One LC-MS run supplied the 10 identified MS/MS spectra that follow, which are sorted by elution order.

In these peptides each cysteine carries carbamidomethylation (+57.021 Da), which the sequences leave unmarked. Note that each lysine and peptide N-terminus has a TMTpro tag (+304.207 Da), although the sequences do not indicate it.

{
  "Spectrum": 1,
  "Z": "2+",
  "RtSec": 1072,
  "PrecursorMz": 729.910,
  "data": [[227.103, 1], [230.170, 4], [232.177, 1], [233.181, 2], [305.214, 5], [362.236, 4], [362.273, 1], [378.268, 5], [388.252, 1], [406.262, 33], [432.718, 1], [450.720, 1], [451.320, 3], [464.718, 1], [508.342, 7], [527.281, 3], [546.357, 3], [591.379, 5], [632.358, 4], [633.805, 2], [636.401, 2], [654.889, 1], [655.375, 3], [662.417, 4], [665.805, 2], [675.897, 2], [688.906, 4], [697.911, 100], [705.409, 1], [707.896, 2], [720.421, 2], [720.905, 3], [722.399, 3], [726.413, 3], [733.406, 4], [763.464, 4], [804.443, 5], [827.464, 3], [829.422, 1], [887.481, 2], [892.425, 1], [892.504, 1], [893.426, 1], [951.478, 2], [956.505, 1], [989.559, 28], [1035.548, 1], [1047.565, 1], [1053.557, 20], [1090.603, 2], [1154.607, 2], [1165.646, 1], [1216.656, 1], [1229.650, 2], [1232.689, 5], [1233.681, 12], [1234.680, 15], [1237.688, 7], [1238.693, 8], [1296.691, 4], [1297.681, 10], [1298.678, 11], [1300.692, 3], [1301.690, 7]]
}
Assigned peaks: 305.214: tag ion, 378.268: a1, 406.262: b1, 451.320: y1, 508.342: y2, 527.281: y7(2+), 591.379: y3-64, 632.358: b3, 655.375: y3, 662.417: y4-64, 697.911: prec-64(2+), 705.409: a4, 720.905: prec-18(2+), 726.413: y4, 733.406: b4, 763.464: y5-64, 804.443: b5, 827.464: y5, 887.481: b6-64, 892.504: y6-64, 951.478: b6, 956.505: y6, 989.559: y7-64, 1035.548: y7-18, 1053.557: y7
Interpretation: TPETAM[Oxidation]GK 99%
PTMs: oxidation on M6
Formula: C50[13C]14H109N11[15N]4O20S
Species: Mus musculus
Order not shown by the fragments: none

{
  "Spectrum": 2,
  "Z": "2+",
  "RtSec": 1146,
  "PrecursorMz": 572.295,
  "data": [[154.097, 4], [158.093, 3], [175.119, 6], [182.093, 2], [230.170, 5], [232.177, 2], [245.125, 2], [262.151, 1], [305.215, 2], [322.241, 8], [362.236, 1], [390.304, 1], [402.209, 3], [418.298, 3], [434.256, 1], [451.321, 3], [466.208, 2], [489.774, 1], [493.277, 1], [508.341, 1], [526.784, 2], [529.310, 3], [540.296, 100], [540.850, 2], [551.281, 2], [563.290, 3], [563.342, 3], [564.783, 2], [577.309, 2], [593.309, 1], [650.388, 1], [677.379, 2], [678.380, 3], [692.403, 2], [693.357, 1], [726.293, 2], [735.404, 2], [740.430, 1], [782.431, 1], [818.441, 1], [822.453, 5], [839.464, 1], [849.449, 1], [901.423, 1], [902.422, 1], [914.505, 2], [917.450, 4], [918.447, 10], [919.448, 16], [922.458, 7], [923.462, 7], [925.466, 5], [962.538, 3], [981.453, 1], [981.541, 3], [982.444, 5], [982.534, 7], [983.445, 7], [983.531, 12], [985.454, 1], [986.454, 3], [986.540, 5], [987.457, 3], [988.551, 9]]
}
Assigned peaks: 158.093: y1-17, 175.119: y1, 245.125: y2-17, 262.151: y2, 305.215: tag ion, 390.304: a1, 402.209: y4-64, 418.298: b1, 466.208: y4, 540.296: prec-64(2+), 563.290: prec-18(2+), 650.388: a3, 678.380: b3, 726.293: y6, 735.404: b4, 818.441: b5-64
Interpretation: IMEGM[Oxidation]SR 90%
PTMs: oxidation on M5
Formula: C40[13C]7H83N11[15N]2O15S2
Species: Mus musculus
Order not shown by the fragments: M2-E3

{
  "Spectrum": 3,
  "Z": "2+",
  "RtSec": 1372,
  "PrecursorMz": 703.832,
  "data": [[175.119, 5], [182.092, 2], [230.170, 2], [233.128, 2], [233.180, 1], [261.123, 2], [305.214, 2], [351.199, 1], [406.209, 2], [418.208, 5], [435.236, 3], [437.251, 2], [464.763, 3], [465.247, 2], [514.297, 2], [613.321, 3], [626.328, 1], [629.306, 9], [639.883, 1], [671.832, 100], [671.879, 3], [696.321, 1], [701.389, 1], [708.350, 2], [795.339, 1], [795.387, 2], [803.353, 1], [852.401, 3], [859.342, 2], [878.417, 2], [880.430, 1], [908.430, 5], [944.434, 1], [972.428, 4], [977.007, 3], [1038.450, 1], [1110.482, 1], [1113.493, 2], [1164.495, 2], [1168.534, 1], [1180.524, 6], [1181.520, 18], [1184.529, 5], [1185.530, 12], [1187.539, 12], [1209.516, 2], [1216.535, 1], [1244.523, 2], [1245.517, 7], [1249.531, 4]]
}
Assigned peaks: 175.119: y1, 305.214: tag ion, 418.208: y3-17, 435.236: y3, 437.251: a1, 465.247: b1, 671.832: prec-64(2+), 708.350: y5, 795.387: y6, 859.342: b4, 878.417: y7-64, 908.430: b5-64, 944.434: a5, 972.428: b5
Interpretation: CM[Oxidation]SCLPYR 90%
PTMs: oxidation on M2
Formula: C52[13C]7H96N14[15N]2O17S3
Species: Mus musculus
Order not shown by the fragments: P6-Y7

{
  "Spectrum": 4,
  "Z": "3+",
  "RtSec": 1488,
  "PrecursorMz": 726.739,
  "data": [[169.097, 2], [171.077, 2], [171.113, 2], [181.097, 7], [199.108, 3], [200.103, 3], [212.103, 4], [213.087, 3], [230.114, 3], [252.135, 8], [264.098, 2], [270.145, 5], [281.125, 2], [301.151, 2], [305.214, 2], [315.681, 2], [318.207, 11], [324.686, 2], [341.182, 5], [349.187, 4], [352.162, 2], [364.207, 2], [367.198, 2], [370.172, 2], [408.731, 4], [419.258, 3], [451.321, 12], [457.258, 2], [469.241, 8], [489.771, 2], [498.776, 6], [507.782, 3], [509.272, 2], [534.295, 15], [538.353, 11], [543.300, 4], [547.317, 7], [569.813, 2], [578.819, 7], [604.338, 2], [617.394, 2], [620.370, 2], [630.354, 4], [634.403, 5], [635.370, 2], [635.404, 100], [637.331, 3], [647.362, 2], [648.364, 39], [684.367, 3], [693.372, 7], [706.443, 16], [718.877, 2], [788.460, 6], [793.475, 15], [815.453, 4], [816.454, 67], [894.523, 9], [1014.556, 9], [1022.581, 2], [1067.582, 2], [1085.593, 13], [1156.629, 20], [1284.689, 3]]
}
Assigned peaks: 169.097: internal PA, 171.113: internal TP-28, 181.097: internal TP-18, 199.108: internal TP, 200.103: internal AQ, 212.103: internal QT-18, 230.114: internal QT, 252.135: internal TPA-18, 270.145: internal TPA, 301.151: internal AQT, 305.214: tag ion, 318.207: y3(2+), 341.182: internal APTA, 367.198: internal TPAP, 419.258: b1, 451.321: y1, 469.241: internal PTAAQ, 509.272: internal PAPTAA, 538.353: y2, 547.317: b2, 617.394: y3-18, 620.370: a3, 630.354: b3-18, 635.404: y3, 648.364: b3, 706.443: y4, 788.460: a5, 793.475: y5, 816.454: b5, 894.523: y6, 1014.556: b7, 1022.581: y7, 1067.582: b8-18, 1085.593: b8, 1156.629: b9, 1284.689: b10
Interpretation: NQTPAPTAAQTSAPSK 99%
PTMs: only the fixed ones
Formula: C81[13C]14H158N22[15N]4O31
Species: Mus musculus
Order not shown by the fragments: P4-A5, P6-T7

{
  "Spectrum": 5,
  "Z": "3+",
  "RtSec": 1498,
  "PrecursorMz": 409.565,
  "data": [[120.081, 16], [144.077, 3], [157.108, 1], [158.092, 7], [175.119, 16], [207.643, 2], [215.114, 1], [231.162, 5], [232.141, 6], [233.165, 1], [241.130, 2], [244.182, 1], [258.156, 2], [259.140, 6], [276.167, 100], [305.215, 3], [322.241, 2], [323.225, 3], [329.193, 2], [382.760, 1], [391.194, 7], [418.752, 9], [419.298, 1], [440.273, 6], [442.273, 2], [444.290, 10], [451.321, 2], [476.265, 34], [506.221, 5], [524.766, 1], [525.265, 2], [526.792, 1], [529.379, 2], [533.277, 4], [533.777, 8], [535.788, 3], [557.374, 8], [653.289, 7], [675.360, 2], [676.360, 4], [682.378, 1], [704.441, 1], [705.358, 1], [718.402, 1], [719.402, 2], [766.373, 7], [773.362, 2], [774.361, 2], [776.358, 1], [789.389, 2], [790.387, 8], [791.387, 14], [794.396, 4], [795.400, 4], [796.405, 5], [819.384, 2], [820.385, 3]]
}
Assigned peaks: 120.081: immonium F, 157.108: y1-18, 158.092: y1-17, 175.119: y1, 231.162: b1(2+), 258.156: y2-18, 259.140: y2-17, 276.167: y2, 305.215: tag ion, 391.194: y3, 418.752: b4(2+), 476.265: b5(2+), 506.221: y4, 526.792: b6(2+), 557.374: b2-17, 653.289: y5, 704.441: b3-17, 766.373: y6
Interpretation: RLFDDTR 99%
PTMs: only the fixed ones
Formula: C47[13C]7H88N14[15N]2O16
Species: Mus musculus
Order not shown by the fragments: none

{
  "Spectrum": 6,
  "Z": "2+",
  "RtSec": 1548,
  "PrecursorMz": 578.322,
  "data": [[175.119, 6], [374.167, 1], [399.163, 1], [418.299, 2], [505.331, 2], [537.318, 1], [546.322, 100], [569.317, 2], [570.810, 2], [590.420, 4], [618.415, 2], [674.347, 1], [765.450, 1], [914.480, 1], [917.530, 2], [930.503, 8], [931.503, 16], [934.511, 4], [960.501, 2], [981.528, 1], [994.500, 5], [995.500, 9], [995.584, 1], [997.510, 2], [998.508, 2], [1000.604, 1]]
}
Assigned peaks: 175.119: y1, 374.167: y3-17, 418.299: b1, 505.331: b2, 546.322: prec-64(2+), 569.317: prec-18(2+), 590.420: a3, 618.415: b3, 674.347: y6-64, 765.450: b4, 917.530: b6-64, 981.528: b6
Interpretation: LSIM[Oxidation]SER 90%
PTMs: oxidation on M4
Formula: C42[13C]7H87N11[15N]2O16S
Species: Mus musculus
Order not shown by the fragments: S5-E6

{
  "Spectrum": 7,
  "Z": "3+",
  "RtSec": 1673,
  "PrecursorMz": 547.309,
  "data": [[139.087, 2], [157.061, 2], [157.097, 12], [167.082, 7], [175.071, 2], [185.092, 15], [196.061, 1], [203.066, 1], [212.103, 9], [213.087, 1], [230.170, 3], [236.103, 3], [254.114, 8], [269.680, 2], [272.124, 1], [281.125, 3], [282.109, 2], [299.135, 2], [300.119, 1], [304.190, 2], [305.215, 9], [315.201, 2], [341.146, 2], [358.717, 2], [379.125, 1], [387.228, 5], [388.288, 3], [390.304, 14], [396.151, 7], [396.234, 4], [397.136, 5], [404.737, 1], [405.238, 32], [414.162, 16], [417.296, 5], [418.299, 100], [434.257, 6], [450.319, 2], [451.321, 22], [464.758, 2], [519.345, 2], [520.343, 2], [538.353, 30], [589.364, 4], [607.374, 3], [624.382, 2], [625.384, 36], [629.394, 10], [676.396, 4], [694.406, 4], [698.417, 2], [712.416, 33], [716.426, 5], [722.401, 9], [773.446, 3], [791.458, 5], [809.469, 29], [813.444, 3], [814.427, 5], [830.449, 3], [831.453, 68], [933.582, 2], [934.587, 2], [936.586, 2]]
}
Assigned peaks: 157.061: internal SS-18, 157.097: internal PS-28, 167.082: internal PS-18, 175.071: internal SS, 185.092: internal PS, 203.066: internal SD, 212.103: internal PN, 213.087: internal DP, 254.114: internal PSS-18, 269.680: y2(2+), 272.124: internal PSS, 281.125: internal PNS-18, 282.109: internal SDP-18, 299.135: internal PNS, 300.119: internal SDP, 304.190: y3-18(2+), 305.215: tag ion, 390.304: a1, 396.234: y5-18(2+), 405.238: y5(2+), 414.162: internal PNSD, 418.299: b1, 451.321: y1, 520.343: y2-18, 538.353: y2, 607.374: y3-18, 625.384: y3, 629.394: b3, 694.406: y4-18, 698.417: b4-18, 712.416: y4, 716.426: b4, 791.458: y5-18, 809.469: y5, 813.444: b5-18, 814.427: b5-17, 831.453: b5
Interpretation: IPNSDPSSSK 99%
PTMs: only the fixed ones
Formula: C58[13C]14H120N14[15N]4O24
Order not shown by the fragments: P2-N3

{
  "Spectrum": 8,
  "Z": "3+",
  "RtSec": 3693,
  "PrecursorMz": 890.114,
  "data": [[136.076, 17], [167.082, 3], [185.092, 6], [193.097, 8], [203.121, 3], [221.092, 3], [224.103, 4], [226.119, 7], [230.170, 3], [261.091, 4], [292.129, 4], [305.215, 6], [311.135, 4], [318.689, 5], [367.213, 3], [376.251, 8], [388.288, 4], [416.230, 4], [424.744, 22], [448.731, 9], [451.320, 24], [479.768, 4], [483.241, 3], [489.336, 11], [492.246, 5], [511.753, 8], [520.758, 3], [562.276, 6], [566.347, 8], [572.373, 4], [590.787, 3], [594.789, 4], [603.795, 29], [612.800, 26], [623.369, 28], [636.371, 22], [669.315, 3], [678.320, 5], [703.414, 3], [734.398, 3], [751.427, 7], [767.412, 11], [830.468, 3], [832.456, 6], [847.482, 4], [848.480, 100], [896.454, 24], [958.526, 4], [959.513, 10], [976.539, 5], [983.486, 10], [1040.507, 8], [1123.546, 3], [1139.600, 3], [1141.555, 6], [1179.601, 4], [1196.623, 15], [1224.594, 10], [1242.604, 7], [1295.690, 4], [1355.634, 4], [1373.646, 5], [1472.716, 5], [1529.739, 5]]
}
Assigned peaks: 136.076: immonium Y, 193.097: internal GY-28, 221.092: internal GY, 226.119: internal QP, 261.091: internal ME, 292.129: internal YQ, 305.215: tag ion, 367.213: y4-18(2+), 376.251: b1, 416.230: y5-17(2+), 424.744: y5(2+), 451.320: y1, 479.768: y6-18(2+), 489.336: b2, 566.347: y2, 572.373: b3-64, 623.369: y3, 636.371: b3, 703.414: b4-64, 734.398: y4-17, 751.427: y4, 767.412: b4, 830.468: y5-18, 832.456: b5-64, 848.480: y5, 896.454: b5, 958.526: y6-18, 959.513: y6-17, 976.539: y6, 983.486: b6, 1040.507: b7, 1123.546: b8-18, 1139.600: y7, 1141.555: b8, 1179.601: y8-17, 1196.623: y8, 1224.594: b9-18, 1242.604: b9, 1295.690: y9, 1355.634: b10-18, 1373.646: b10, 1472.716: b11, 1529.739: b12
Interpretation: ALM[Oxidation]MESGTTMVGYQPQGDK 99%
PTMs: oxidation on M3
Formula: C101[13C]14H188N24[15N]4O37S3
Species: Mus musculus
Order not shown by the fragments: none

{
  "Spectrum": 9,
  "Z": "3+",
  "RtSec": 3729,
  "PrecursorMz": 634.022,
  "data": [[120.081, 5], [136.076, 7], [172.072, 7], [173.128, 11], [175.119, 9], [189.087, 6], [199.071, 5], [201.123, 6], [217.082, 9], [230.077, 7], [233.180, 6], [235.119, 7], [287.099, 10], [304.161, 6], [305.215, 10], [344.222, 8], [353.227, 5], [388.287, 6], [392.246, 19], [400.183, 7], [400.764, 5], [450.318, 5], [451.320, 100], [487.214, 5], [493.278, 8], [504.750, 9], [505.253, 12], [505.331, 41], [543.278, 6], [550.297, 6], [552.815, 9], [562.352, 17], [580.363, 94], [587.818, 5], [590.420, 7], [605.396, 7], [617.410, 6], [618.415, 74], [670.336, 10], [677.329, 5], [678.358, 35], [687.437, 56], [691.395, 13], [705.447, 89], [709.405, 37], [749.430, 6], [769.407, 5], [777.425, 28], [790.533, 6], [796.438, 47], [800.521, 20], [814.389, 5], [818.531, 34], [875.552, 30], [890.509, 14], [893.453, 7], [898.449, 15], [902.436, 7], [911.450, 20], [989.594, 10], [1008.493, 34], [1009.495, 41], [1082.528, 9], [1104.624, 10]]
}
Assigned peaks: 172.072: internal GN, 173.128: internal LS-28, 189.087: internal SE-28, 199.071: internal SE-18, 201.123: internal LS, 217.082: internal SE, 230.077: internal ND, 287.099: internal GND, 305.215: tag ion, 392.246: b1, 400.183: internal LGND, 451.320: y1, 505.331: b2, 562.352: y2-18, 580.363: y2, 590.420: a3, 618.415: b3, 687.437: b4-18, 691.395: y3-18, 705.447: b4, 709.405: y3, 790.533: a5, 796.438: y4, 800.521: b5-18, 818.531: b5, 875.552: b6, 893.453: y5-18, 989.594: b7, 1082.528: y7, 1104.624: b8
Interpretation: SLLSLGNDSEEK 99%
PTMs: only the fixed ones
Formula: C69[13C]14H140N16[15N]4O29
Species: Mus musculus
Order not shown by the fragments: none

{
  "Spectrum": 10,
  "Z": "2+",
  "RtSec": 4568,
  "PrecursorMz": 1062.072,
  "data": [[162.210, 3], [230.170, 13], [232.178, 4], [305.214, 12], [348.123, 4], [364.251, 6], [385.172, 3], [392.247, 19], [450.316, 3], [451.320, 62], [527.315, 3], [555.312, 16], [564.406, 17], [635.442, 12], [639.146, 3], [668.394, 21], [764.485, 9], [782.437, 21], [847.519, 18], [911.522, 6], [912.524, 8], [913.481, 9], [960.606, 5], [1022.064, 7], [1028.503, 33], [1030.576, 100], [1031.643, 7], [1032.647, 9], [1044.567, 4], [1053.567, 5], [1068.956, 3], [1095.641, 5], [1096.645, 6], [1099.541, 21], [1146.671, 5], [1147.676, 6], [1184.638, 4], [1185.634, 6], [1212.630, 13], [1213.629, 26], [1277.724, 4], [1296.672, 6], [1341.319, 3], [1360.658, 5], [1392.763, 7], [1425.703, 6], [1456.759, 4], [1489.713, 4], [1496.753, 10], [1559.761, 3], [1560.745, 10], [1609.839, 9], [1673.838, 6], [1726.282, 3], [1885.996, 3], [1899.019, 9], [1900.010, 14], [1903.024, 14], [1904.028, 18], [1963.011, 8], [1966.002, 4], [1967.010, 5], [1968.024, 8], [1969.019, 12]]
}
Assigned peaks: 305.214: tag ion, 348.123: internal M[Oxidation]EA, 364.251: a1, 392.247: b1, 451.320: y1, 527.315: a2, 555.312: b2, 564.406: y2, 635.442: y3, 668.394: b3, 764.485: y4, 782.437: b4, 847.519: y5-64, 911.522: y5, 913.481: b5, 960.606: y6-64, 1028.503: b6, 1031.643: y7-64, 1053.567: prec-17(2+), 1095.641: y7, 1096.645: y7 iso1, 1099.541: b7, 1146.671: y8-64, 1147.676: y8-64 iso1, 1184.638: a8, 1212.630: b8
Interpretation: SYLNMDAIM[Oxidation]EAIK 99%
PTMs: oxidation on M9
Formula: C81[13C]14H157N17[15N]4O28S2
Species: Mus musculus
Order not shown by the fragments: none

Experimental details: The sample was obtained from Mus musculus. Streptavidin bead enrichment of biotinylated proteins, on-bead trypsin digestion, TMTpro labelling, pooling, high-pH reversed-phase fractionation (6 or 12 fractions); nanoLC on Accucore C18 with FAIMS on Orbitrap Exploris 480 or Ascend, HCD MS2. Experimental condition: extract: streptavidin-enriched biotinylated proteins; fraction: fraction 6. The proteins had been digested by trypsin. Precursor fragmentation: HCD.